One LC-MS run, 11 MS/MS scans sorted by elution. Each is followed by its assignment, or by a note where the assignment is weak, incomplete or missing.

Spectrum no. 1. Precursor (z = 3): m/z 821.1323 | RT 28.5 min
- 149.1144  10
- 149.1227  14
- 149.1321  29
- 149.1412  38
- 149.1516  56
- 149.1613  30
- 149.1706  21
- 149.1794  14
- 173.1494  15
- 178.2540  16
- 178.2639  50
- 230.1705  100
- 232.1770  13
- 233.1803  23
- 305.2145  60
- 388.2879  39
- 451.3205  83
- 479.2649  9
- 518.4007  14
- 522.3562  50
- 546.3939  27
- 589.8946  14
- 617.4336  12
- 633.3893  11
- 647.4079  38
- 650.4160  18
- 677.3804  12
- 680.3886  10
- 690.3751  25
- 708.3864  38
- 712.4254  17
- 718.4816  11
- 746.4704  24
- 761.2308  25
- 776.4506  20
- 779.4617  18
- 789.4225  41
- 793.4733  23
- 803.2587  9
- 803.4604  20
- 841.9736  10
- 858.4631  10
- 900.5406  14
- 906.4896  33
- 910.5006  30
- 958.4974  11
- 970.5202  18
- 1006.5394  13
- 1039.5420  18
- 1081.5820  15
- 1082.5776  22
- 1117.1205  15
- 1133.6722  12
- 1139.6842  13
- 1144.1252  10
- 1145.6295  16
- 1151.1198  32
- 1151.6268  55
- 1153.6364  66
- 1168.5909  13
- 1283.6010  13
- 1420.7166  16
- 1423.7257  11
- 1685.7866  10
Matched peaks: 305.2145: whole tag, 451.3205: y1, 518.4007: a2, 522.3562: y2, 546.3939: b2, 589.8946: b5++, 617.4336: b3, 633.3893: y3-NH3, 647.4079: b6++, 650.4160: y3, 677.3804: int. EK[TMTpro]D, 718.4816: a4, 746.4704: b4, 776.4506: b8++, 779.4617: y4, 841.9736: b9++, 858.4631: y9++, 906.4896: b10++, 910.5006: y5, 958.4974: y11++, 970.5202: b11++, 1006.5394: y12-NH3++, 1039.5420: y6, 1168.5909: y7, 1283.6010: y8
Matches:
#1 [TMTpro]-KLAEK[TMTpro]DEEMEQAK[TMTpro] (low)
#2 K[TMTpro]LAEK[TMTpro]DEEMEQAK[TMTpro] (low)
The doubt is over which residue is modified.

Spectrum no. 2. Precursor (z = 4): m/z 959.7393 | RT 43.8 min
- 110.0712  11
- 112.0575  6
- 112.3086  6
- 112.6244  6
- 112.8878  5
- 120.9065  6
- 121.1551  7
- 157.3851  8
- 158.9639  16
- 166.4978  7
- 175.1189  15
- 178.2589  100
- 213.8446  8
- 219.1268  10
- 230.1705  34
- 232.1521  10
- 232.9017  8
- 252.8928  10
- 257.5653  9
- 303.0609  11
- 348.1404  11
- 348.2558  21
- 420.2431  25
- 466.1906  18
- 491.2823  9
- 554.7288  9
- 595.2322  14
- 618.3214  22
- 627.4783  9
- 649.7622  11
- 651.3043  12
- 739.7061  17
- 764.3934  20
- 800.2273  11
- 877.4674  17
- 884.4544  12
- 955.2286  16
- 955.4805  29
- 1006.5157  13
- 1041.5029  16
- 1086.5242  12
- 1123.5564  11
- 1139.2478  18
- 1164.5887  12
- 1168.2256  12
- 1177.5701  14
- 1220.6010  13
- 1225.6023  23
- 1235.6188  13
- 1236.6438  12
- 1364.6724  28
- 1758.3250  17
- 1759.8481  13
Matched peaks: 110.0712: immonium H, 175.1189: y1, 420.2431: b1, 466.1906: y3, 491.2823: b2, 595.2322: y4, 618.3214: y7++, 651.3043: b3, 764.3934: b4, 877.4674: b5, 884.4544: y12-NH3++, 955.2286: parent-NH3++++, 955.4805: parent-NH3++++ M+1, 1006.5157: b6, 1041.5029: y14++, 1139.2478: y23+++, 1164.5887: y6, 1235.6188: y7, 1364.6724: y8
Matches:
#1 [TMTpro]-DAC[Carbamidomethyl]IIEK[TMTpro]GEEHC[Carbamidomethyl]GHLIEAHK[TMTpro]EC[Carbamidomethyl]MR selected as M+1 (high)

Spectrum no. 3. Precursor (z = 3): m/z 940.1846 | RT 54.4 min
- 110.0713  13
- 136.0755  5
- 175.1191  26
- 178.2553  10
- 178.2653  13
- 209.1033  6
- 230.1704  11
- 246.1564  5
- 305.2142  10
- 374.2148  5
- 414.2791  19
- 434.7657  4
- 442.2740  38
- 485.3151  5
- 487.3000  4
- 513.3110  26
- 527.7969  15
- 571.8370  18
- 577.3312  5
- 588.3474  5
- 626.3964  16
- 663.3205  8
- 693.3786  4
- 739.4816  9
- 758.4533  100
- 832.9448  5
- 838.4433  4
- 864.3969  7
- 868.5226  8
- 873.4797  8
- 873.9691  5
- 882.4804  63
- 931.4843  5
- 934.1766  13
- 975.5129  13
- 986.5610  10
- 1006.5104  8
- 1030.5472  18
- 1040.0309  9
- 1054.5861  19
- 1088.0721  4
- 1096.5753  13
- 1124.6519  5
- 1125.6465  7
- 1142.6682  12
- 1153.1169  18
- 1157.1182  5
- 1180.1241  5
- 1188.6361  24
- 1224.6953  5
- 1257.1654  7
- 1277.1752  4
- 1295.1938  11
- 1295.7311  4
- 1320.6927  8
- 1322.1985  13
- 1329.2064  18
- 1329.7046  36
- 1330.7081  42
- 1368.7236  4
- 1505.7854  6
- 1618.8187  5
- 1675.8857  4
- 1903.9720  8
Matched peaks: 110.0713: immonium H, 175.1191: y1, 209.1033: int. AH, 246.1564: y2, 305.2142: whole tag, 374.2148: y3, 414.2791: a1, 434.7657: b5++, 442.2740: b1, 485.3151: a2, 487.3000: y4, 513.3110: b2, 527.7969: b7++, 571.8370: y10++, 577.3312: b8++, 588.3474: y5, 626.3964: b3, 693.3786: y12++, 739.4816: b4, 758.4533: y7, 832.9448: y15++, 838.4433: b13++, 868.5226: b5, 873.4797: y8, 873.9691: y16-NH3++, 882.4804: y16++, 931.4843: y17-NH3++, 934.1766: parent-NH3+++, 975.5129: y18++, 986.5610: y9, 1030.5472: b16++, 1040.0309: y19++, 1054.5861: b7, 1088.0721: y20-NH3++, 1096.5753: y20++, 1124.6519: y10-H2O, 1125.6465: y10-NH3, 1142.6682: y10, 1153.1169: y21++, 1157.1182: b19-H2O++, 1180.1241: y22-NH3++, 1188.6361: y22++, 1224.6953: b9, 1295.7311: b10, 1368.7236: y12-NH3, 1505.7854: y13-NH3, 1675.8857: b13
Matches:
#1 [TMTpro]-HALLEADVAAHQDRIDGITIQAR selected as M+1 (high)

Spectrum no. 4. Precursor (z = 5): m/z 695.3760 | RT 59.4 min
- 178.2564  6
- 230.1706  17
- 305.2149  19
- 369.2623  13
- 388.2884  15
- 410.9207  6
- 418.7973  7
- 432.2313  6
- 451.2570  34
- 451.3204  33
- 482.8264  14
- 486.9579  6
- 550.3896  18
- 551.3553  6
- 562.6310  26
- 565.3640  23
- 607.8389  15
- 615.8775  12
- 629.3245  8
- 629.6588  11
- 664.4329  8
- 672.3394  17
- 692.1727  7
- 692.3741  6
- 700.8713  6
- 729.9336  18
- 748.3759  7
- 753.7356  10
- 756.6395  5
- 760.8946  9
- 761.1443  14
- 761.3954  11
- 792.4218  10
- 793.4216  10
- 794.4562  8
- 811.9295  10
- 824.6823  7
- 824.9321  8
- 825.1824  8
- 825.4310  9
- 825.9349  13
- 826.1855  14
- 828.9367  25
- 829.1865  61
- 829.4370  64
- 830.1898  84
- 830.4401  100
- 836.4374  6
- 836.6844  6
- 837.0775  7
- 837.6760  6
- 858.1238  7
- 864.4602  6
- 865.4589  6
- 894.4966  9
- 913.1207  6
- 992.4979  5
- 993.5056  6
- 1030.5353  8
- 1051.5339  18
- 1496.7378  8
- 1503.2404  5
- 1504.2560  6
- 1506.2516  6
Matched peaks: 305.2149: whole tag, 369.2623: b1++, 410.9207: b5+++, 418.7973: b2++, 451.3204: y1, 482.8264: b3++, 486.9579: b7+++, 551.3553: b4++, 562.6310: y12+++, 565.3640: y2, 607.8389: y8++, 615.8775: b5++, 629.3245: y14+++, 629.6588: y14+++ M+1, 664.4329: y3, 672.3394: y15+++, 700.8713: y10++, 729.9336: b7++, 748.3759: y17+++, 753.7356: b14+++, 794.4562: b8++, 837.0775: y19+++, 865.4589: b17+++, 894.4966: b10++
Matches:
#1 [TMTpro]-K[TMTpro]VQHELDEAEERADIAESQVNK[TMTpro] + a sodium ion in place of a proton (+21.982 Da) (site open) (fairly high)

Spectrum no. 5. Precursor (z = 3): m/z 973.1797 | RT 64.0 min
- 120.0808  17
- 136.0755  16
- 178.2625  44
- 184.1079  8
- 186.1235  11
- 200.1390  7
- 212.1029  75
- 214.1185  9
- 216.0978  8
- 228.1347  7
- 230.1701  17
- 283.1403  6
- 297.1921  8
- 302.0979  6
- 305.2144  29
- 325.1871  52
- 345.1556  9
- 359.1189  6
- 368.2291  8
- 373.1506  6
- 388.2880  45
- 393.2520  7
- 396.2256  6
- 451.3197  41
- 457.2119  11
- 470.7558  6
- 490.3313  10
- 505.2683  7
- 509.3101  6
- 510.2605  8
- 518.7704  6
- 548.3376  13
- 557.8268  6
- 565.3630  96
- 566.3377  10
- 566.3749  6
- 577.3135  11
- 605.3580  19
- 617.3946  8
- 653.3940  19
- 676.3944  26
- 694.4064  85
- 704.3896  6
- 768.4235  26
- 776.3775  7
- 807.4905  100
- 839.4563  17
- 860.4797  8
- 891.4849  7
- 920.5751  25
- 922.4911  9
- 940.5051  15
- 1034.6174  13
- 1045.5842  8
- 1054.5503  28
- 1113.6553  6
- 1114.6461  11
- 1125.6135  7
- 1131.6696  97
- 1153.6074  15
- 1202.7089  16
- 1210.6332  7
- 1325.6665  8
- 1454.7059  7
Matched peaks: 120.0808: immonium F, 136.0755: immonium Y, 184.1079: int. PN-CO, 186.1235: int. NV-CO, 200.1390: int. NI-CO, 212.1029: int. PN, 214.1185: int. NV, 216.0978: int. TN, 228.1347: int. NI, 283.1403: int. APN, 302.0979: int. GDE, 305.2144: whole tag, 325.1871: int. PNI, 359.1189: int. GDEG, 396.2256: int. APNI, 451.3197: y1, 470.7558: b6++, 490.3313: int. GK[TMTpro], 518.7704: b7-H2O++, 548.3376: y2-NH3, 557.8268: y7-NH3++, 565.3630: y2, 566.3377: y7++, 577.3135: b8++, 605.3580: int. GK[TMTpro]D, 653.3940: b3, 676.3944: y3-H2O, 694.4064: y3, 768.4235: b4, 807.4905: y4, 839.4563: b5, 920.5751: y5, 922.4911: b6-H2O, 940.5051: b6, 1034.6174: y6, 1054.5503: b7, 1113.6553: y7-H2O, 1114.6461: y7-NH3, 1131.6696: y7, 1153.6074: b8, 1202.7089: y8, 1210.6332: b9, 1325.6665: b10, 1454.7059: b11
Matches:
#1 YGK[TMTpro]DATNVGDEGGFAPNILENK[TMTpro] (high)

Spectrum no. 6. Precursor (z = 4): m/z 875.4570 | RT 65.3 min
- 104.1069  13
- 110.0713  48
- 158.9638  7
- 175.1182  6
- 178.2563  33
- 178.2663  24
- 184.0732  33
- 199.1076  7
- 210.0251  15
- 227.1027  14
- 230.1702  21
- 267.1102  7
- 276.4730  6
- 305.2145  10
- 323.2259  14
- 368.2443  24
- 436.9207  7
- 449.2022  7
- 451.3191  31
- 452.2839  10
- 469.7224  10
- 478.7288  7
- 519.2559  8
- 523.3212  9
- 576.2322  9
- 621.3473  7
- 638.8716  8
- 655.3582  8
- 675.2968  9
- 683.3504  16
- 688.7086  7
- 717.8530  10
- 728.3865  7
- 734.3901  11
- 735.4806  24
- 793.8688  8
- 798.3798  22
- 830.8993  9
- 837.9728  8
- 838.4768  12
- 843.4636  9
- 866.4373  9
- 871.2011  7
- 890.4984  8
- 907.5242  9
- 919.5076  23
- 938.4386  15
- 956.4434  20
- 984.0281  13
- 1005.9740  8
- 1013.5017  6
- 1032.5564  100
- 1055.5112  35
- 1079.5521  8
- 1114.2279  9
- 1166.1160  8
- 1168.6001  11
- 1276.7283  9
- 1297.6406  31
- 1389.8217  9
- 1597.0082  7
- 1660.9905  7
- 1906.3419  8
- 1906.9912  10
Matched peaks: 110.0713: immonium H, 199.1076: int. PE-CO, 227.1027: int. PE, 267.1102: int. EH, 305.2145: whole tag, 368.2443: y3++, 449.2022: int. YGEV, 451.3191: y1, 452.2839: b1, 523.3212: b2, 576.2322: int. PEYGE, 638.8716: y8++, 655.3582: a3, 675.2968: int. PEYGEV, 683.3504: b3, 688.7086: y15+++, 717.8530: b10++, 734.3901: y16+++, 735.4806: y3, 798.3798: b4, 830.8993: b12++, 837.9728: y12++, 838.4768: y12++ M+1, 890.4984: y5-NH3, 907.5242: y5, 919.5076: y13++, 938.4386: b6-H2O, 956.4434: b6, 984.0281: y14++, 1032.5564: y15++, 1055.5112: b7, 1168.6001: b8, 1276.7283: y8, 1297.6406: b9, 1389.8217: y9
Matches:
#1 [TMTpro]-FAC[Carbamidomethyl]N[Deamidated]GTVIEHPEYGEVIQLQGDQRK[TMTpro] selected as M+1 (fairly high)

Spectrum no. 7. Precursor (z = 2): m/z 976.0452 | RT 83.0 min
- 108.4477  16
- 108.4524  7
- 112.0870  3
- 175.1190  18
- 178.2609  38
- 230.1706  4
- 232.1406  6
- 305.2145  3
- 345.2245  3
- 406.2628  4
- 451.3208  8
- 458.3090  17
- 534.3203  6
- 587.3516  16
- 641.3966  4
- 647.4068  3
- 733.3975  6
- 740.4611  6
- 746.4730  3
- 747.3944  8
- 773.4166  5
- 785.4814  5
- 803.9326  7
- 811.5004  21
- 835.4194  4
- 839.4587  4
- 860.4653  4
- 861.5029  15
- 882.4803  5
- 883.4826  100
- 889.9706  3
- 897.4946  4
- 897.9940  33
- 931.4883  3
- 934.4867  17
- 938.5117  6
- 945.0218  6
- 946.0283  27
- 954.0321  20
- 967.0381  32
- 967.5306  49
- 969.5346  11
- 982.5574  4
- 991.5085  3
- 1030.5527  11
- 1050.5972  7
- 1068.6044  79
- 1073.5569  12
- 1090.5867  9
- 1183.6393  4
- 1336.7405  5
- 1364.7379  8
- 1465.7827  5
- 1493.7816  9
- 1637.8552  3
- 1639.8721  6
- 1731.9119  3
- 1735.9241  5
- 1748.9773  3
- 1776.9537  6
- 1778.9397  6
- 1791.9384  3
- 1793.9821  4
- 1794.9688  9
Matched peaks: 112.0870: immonium R-NH3, 175.1190: y1, 232.1406: y2, 305.2145: whole tag, 345.2245: y3, 406.2628: b1, 458.3090: y4, 534.3203: b3, 587.3516: y5, 647.4068: b4, 746.4730: b5, 773.4166: y7, 883.4826: b6, 967.0381: parent-H2O++, 967.5306: parent-NH3++, 969.5346: y9, 982.5574: b7, 1050.5972: y10-H2O, 1068.6044: y10, 1336.7405: a11, 1364.7379: b11, 1465.7827: a12, 1493.7816: b12, 1748.9773: a15, 1776.9537: b15
Matches:
#1 [TMTpro]-TGAIVDVPVGEELLGR plus a sodium ion in place of a proton (+21.982 Da), site not determined (fairly high)

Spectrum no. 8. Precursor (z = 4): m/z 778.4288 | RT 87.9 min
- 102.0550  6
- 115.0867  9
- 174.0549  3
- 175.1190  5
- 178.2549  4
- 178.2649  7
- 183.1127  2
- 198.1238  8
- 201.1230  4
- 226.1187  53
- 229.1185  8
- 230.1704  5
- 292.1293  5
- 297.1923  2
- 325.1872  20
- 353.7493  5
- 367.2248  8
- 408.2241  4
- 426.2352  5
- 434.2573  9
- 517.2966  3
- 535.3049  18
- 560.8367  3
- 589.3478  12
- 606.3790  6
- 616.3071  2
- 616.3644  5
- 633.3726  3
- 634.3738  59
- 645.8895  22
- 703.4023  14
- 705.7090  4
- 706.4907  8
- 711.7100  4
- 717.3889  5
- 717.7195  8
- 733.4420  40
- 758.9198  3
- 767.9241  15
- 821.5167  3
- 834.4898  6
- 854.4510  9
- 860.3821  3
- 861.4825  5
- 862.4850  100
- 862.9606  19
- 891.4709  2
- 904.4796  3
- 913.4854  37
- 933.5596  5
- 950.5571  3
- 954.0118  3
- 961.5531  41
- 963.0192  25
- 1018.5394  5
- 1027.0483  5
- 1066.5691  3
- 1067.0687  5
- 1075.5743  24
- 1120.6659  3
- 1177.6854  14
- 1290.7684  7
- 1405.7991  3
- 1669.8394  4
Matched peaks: 102.0550: immonium E, 175.1190: y1, 183.1127: int. TV-H2O, 198.1238: int. PQ-CO, 201.1230: int. TV, 226.1187: int. PQ, 229.1185: int. VE, 292.1293: int. TW[Trp->Kynurenin], 325.1872: int. VPQ, 353.7493: y3++, 426.2352: int. PQVT, 434.2573: b1, 517.2966: b2-H2O, 535.3049: b2, 560.8367: y7++, 589.3478: y8++, 606.3790: a3, 616.3071: int. PQVTW[Trp->Kynurenin], 616.3644: b3-H2O, 634.3738: b3, 645.8895: y9++, 703.4023: y10++, 706.4907: y3, 717.3889: y16+++, 717.7195: y16+++ M+1, 733.4420: b4, 758.9198: y11-H2O++, 767.9241: y11++, 821.5167: y4, 834.4898: a5, 854.4510: y12-NH3++, 862.4850: b5, 862.9606: y12++, 904.4796: y13-H2O++, 913.4854: y13++, 933.5596: a6, 950.5571: y5, 954.0118: y14-H2O++, 961.5531: b6, 963.0192: y14++, 1018.5394: y15-NH3++, 1027.0483: y15++, 1066.5691: y16-H2O++, 1067.0687: y16-NH3++, 1075.5743: y16++, 1120.6659: y7, 1177.6854: y8, 1290.7684: y9, 1405.7991: y10
Matches:
#1 [TMTpro]-ETVVEVPQVTW[Trp->Kynurenin]EDIGGLEDVK[TMTpro]R (fairly high)

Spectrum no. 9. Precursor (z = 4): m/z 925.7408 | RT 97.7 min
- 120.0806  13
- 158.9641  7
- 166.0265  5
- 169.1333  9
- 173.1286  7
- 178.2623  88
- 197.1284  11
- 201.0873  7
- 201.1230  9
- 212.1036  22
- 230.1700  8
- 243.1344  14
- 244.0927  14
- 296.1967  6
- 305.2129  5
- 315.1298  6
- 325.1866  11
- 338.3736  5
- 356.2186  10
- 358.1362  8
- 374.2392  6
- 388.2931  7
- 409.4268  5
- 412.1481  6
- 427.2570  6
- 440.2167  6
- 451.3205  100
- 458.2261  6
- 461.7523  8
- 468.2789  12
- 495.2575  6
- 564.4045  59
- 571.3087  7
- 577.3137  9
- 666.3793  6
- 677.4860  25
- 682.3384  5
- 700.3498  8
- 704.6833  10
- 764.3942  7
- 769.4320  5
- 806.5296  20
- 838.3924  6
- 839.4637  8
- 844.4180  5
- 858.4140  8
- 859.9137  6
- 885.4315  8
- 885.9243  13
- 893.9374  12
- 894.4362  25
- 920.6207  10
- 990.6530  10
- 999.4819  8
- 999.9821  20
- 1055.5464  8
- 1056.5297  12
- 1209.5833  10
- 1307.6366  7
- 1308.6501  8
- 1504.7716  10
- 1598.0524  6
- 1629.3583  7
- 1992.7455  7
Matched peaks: 120.0806: immonium F, 244.0927: int. EGG, 305.2129: whole tag, 315.1298: int. NEA, 325.1866: int. PNI, 356.2186: int. ILE, 358.1362: int. ENN, 427.2570: int. ALEL, 451.3205: y1, 461.7523: b6-H2O++, 564.4045: y2, 577.3137: b8++, 677.4860: y3, 806.5296: y4, 839.4637: b5, 858.4140: b14++, 893.9374: b15++, 894.4362: b15++ M+1, 990.6530: y6, 999.4819: b17++, 1308.6501: b10-NH3
Matches:
#1 YGK[TMTpro]DATNVGDEGGFAPNILENNEALELLK[TMTpro] (fairly high)

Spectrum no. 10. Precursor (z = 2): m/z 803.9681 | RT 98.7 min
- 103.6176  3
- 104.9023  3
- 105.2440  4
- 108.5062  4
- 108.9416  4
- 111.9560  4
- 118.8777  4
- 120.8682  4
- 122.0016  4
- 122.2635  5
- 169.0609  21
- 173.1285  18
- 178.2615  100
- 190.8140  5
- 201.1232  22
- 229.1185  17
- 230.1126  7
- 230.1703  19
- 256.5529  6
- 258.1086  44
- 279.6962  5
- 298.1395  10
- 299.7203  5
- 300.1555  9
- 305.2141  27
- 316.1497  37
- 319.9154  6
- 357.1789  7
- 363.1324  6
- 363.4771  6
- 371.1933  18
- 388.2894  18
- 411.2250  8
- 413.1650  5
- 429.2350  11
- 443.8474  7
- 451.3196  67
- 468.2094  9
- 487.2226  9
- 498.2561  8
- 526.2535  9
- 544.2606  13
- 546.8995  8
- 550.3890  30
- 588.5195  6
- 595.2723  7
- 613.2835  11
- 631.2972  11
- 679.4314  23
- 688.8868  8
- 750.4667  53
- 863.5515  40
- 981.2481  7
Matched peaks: 173.1285: a2, 201.1232: b2, 229.1185: int. LD, 298.1395: b3-H2O, 300.1555: int. AEV, 305.2141: whole tag, 316.1497: b3, 411.2250: b4-H2O, 429.2350: b4, 451.3196: y1, 526.2535: b5-H2O, 544.2606: b5, 550.3890: y2, 613.2835: b6-H2O, 631.2972: b6, 679.4314: y3, 750.4667: y4, 863.5515: y5
Matches:
#1 SLDLDSIIAEVK[TMTpro] (high)

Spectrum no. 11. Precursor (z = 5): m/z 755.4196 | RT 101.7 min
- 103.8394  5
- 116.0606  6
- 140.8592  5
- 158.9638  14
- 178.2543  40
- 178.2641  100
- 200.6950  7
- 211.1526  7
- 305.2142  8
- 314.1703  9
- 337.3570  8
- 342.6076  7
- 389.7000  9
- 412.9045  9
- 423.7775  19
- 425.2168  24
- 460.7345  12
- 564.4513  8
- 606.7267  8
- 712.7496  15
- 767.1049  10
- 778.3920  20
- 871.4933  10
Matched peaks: 305.2142: whole tag, 423.7775: y5++, 778.3920: b5
Matches:
#1 [TMTpro]-AEGSEAAQLAEIYGK[TMTpro]LEEIEADK[TMTpro]APAR selected as M+1 (low)

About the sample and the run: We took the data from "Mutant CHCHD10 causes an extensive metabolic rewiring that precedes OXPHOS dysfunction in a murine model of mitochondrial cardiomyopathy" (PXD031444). Biological source: Mus musculus. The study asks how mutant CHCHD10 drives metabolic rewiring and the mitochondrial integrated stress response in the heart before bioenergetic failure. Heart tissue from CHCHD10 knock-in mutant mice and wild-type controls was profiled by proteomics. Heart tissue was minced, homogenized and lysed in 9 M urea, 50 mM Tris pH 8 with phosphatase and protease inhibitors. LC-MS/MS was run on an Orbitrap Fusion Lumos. Sample details: material: heart. The digesting enzyme was trypsin. For these measurements the instrument was Orbitrap Fusion Lumos and fragmentation was done by HCD.